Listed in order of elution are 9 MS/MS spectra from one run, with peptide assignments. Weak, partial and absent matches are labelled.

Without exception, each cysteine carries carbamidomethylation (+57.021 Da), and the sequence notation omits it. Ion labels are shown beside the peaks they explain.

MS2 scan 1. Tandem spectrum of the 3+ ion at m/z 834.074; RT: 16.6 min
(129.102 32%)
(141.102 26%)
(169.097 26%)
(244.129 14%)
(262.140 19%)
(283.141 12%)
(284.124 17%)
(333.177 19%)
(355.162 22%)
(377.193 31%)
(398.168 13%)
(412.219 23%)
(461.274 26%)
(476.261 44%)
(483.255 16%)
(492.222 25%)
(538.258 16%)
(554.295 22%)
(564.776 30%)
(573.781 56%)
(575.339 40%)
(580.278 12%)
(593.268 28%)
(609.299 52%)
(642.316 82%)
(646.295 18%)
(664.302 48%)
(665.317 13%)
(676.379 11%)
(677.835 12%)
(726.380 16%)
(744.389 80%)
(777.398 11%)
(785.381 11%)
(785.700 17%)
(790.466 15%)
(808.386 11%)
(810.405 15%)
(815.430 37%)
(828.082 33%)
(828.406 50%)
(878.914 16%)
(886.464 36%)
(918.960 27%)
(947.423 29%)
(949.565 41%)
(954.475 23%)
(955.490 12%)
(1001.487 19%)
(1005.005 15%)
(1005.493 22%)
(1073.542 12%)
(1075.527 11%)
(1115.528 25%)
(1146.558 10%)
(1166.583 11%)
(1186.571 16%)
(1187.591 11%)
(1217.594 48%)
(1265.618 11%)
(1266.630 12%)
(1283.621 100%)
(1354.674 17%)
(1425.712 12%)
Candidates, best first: unidentified

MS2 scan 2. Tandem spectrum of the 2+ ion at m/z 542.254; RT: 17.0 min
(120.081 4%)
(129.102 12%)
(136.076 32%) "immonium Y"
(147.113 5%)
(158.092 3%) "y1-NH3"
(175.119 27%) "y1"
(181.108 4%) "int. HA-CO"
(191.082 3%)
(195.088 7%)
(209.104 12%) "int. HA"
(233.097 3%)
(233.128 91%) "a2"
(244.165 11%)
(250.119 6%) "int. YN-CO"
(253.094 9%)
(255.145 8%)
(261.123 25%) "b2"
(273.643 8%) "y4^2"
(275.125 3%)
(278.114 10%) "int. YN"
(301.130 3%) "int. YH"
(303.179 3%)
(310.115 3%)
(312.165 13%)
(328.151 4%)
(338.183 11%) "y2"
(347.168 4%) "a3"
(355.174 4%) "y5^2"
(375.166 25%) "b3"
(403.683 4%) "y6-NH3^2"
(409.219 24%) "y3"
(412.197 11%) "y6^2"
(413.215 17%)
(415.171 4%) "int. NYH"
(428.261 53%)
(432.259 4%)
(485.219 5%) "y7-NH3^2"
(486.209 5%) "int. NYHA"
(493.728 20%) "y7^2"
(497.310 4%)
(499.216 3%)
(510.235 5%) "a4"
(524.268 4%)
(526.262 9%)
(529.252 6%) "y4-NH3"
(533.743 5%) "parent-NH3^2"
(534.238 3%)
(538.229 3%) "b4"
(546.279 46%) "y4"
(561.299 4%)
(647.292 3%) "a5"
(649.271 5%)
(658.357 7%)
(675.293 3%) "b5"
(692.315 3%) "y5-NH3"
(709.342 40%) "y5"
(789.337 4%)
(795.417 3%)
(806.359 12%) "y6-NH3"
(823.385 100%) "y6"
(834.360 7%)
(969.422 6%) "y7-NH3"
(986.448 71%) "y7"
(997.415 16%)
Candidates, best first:
- PYNYHAYR (confidence 0.99)
Bonds covered: 7 of 7
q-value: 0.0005
Order not shown by the fragments: none

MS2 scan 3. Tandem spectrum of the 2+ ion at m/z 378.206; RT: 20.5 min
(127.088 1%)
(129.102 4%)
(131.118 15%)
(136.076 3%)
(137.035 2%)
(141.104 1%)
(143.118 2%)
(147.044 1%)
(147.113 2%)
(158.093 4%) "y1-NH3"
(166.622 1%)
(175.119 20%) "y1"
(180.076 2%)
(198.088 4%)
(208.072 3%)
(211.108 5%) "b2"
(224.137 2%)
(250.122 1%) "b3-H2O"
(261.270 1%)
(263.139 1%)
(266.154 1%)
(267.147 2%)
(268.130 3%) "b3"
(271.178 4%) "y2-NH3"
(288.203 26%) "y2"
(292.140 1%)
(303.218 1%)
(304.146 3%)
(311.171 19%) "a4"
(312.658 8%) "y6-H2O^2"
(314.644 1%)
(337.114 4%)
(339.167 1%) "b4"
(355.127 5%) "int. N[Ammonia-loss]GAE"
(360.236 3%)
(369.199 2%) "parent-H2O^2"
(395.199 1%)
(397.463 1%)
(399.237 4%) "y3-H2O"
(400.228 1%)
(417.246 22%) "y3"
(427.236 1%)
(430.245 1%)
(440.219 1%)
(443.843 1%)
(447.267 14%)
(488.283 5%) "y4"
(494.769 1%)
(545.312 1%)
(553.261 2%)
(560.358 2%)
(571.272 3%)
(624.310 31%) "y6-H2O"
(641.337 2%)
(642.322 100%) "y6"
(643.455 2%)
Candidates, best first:
- IN[Ammonia-loss]GAEIR (confidence 0.55)
- LN[Ammonia-loss]GAEIR (confidence 0.15)

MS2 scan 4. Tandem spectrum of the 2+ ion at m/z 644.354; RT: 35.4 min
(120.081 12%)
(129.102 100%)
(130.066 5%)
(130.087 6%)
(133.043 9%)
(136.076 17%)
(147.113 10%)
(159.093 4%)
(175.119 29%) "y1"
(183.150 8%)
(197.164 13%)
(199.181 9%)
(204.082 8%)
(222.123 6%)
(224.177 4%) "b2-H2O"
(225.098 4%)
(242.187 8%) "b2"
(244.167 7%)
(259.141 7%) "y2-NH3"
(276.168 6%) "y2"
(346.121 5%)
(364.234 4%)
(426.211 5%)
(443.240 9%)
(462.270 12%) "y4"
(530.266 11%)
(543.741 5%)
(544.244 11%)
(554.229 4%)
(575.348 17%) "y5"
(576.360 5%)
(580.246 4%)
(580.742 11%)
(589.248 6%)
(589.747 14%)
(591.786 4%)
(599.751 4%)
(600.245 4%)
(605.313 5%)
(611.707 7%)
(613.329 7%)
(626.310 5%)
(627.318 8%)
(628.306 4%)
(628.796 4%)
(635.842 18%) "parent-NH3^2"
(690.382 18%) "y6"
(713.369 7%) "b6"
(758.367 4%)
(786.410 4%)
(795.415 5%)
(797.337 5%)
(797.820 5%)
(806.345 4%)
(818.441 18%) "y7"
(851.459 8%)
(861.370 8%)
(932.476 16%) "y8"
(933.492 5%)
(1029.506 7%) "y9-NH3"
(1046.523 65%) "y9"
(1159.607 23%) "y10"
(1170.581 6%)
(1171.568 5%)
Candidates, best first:
- KINNQDISVTR (confidence 0.99)
Bonds covered: 9 of 10
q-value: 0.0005
Order not shown by the fragments: S8-V9

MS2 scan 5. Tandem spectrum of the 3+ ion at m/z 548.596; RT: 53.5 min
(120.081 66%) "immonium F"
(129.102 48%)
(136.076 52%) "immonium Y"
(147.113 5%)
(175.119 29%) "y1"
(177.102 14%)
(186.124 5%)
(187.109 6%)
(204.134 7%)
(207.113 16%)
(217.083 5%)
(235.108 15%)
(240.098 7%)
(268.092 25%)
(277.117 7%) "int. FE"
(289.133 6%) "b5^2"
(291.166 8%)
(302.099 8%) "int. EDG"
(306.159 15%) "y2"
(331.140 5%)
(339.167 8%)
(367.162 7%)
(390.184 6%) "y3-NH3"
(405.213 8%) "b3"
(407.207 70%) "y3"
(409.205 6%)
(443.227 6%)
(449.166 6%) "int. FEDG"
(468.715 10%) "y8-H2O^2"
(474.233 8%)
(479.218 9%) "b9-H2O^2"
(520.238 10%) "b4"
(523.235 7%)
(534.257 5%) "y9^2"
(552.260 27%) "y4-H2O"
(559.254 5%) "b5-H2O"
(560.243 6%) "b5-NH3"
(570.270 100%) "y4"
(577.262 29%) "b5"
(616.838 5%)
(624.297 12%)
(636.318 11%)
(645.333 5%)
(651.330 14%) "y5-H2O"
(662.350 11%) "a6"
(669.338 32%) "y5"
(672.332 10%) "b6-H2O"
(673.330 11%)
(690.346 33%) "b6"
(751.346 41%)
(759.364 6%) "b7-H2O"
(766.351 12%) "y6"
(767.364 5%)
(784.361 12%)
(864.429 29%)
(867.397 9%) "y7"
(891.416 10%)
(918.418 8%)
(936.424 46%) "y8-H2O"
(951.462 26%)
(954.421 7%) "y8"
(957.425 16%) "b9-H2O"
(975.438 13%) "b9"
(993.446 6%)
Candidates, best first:
- KFEDGLSTD[Dehydrated]VYTMR (confidence 0.50)
- KFEDGLST[Dehydrated]DVYTMR (confidence 0.30)
- KFEDGLS[Dehydrated]TDVYTMR (confidence 0.10)

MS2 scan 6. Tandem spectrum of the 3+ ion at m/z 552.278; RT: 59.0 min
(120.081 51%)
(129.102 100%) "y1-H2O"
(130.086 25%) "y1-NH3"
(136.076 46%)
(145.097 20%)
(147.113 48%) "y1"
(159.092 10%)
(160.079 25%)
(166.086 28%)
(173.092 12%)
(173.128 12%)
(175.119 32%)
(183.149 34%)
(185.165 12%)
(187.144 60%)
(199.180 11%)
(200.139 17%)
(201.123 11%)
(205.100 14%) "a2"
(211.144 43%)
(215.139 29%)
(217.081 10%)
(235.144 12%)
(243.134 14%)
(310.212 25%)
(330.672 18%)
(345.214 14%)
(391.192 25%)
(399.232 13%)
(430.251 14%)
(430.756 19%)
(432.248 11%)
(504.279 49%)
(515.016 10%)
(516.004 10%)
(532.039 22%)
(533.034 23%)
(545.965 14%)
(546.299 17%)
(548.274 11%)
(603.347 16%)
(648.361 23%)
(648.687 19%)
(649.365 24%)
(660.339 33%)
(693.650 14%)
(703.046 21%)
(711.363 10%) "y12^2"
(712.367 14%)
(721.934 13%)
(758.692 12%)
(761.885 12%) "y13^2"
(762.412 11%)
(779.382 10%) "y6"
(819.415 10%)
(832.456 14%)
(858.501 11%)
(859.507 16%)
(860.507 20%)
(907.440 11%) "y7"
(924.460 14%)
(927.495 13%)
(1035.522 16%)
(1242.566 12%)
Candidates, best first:
- MTDTAVKQMIEQMK with an M+1 precursor (confidence 0.85)
Bonds covered: 5 of 13
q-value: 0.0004
Order not shown by the fragments: D3-K7, M9-M13

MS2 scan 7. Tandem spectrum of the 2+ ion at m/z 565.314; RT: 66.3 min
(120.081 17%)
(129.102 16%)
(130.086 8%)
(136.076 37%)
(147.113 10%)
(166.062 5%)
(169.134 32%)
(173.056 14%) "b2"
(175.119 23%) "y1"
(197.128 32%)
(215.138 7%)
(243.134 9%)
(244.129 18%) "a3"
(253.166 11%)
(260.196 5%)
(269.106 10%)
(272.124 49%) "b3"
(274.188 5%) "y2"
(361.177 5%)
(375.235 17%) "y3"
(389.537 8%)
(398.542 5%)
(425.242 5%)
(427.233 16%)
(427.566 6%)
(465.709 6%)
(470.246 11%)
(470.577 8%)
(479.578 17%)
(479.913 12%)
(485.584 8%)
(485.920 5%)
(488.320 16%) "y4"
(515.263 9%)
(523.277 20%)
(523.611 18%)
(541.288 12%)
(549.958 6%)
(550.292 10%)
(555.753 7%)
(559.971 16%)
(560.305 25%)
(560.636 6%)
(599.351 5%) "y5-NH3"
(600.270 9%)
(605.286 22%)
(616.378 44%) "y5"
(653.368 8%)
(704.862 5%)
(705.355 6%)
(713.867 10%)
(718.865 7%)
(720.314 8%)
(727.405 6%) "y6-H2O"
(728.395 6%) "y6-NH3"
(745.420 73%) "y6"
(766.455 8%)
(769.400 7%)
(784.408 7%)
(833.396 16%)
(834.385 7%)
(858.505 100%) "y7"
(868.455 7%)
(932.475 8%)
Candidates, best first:
- DGVLEQLTVR (confidence 0.99)
Bonds covered: 8 of 9
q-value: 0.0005
Order not shown by the fragments: D1-G2

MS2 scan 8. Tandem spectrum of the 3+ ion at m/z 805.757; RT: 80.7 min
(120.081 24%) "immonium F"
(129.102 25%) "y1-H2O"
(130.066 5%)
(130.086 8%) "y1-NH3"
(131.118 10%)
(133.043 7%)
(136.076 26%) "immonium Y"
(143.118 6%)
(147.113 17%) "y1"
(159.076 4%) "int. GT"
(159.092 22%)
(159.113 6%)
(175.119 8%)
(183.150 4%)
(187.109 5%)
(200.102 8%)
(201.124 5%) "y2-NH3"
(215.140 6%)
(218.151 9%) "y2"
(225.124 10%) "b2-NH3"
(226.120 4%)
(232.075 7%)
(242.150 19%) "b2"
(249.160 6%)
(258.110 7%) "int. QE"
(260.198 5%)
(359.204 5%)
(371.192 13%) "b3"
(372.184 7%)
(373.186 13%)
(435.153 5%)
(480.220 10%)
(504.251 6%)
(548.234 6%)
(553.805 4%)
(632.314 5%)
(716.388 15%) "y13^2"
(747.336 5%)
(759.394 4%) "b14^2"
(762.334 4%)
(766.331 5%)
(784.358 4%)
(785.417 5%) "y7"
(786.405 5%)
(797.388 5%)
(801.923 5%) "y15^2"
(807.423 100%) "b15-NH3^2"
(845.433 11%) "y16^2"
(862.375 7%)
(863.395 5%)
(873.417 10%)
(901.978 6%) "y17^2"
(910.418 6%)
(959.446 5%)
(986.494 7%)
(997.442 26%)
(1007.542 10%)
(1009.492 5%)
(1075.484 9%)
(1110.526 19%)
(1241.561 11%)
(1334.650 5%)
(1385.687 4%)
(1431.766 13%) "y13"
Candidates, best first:
- LQELEISGNPGLEHLYVGTFAK (confidence 0.40)

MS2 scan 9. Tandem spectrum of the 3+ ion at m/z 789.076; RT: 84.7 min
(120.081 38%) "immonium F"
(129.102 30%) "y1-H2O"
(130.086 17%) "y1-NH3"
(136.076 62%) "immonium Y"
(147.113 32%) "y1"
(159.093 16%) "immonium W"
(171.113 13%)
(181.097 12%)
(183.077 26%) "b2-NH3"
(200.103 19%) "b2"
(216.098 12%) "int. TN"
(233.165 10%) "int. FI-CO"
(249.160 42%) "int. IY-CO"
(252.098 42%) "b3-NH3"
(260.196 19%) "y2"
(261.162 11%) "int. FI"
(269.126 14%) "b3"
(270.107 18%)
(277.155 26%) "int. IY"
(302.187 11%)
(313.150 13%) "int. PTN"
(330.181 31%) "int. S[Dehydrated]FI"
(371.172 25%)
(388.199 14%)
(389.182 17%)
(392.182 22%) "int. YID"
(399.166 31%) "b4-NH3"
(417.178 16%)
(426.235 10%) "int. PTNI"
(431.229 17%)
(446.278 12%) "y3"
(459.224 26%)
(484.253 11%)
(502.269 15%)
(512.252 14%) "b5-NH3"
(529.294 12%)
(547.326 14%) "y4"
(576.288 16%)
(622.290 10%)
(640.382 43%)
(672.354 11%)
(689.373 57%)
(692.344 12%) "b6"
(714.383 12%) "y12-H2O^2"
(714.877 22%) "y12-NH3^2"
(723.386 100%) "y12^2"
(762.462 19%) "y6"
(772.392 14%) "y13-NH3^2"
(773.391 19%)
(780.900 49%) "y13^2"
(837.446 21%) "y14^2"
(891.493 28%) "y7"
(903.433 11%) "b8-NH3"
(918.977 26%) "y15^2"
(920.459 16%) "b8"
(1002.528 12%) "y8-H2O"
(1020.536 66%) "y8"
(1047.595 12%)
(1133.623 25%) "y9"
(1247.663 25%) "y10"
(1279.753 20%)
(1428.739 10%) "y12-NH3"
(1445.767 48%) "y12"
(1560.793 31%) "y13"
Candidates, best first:
- AQS[Dehydrated]FIYIDPTNIEESKTWLK (confidence 0.85)
Bonds covered: 15 of 19
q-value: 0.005
Order not shown by the fragments: A1-Q2, F4-I5, P9-T10, S15-K16

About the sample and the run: The biological source of the sample is Dicentrarchus labrax. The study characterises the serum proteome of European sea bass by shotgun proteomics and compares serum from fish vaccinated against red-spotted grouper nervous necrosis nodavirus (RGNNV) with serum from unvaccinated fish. The sample: material: blood serum. For digestion, trypsin was used. These spectra were measured on Orbitrap Exploris 480.